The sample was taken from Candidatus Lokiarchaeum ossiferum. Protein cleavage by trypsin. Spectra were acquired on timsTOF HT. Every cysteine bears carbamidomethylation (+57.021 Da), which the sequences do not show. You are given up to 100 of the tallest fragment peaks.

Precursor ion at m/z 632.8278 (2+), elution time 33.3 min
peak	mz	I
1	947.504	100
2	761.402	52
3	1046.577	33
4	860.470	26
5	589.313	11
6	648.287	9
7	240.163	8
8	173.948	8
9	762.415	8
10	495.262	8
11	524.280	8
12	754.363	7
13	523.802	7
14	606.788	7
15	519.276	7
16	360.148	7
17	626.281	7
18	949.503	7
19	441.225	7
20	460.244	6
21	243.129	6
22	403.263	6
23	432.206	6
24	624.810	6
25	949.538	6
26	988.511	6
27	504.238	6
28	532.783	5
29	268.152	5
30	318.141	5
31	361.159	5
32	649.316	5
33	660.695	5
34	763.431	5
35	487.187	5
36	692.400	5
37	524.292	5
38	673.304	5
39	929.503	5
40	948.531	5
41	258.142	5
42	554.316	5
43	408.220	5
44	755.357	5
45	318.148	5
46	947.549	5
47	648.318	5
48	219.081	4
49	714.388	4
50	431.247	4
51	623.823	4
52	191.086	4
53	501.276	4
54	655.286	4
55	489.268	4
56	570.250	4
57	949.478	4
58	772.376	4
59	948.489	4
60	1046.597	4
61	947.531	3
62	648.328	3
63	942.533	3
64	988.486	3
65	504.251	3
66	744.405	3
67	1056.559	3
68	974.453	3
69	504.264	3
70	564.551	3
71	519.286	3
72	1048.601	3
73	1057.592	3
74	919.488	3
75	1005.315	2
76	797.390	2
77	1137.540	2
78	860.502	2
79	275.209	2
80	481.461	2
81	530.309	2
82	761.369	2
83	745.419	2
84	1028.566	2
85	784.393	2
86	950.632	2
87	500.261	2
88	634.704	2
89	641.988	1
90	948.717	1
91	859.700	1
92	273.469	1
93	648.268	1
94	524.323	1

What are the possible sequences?
  SMVSVLEDEKK [99%]

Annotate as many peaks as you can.
y2 275.209
y4 519.276
y5 648.318
y6 761.402
y7 860.470
y8 947.504
y9 1046.577
y10^2 589.313
b2 219.081
b3 318.148
b5 504.251
y4-H2O 501.276
y8-H2O 929.503
y9-H2O 1028.566
a2 191.086
precursor-H2O^2 623.823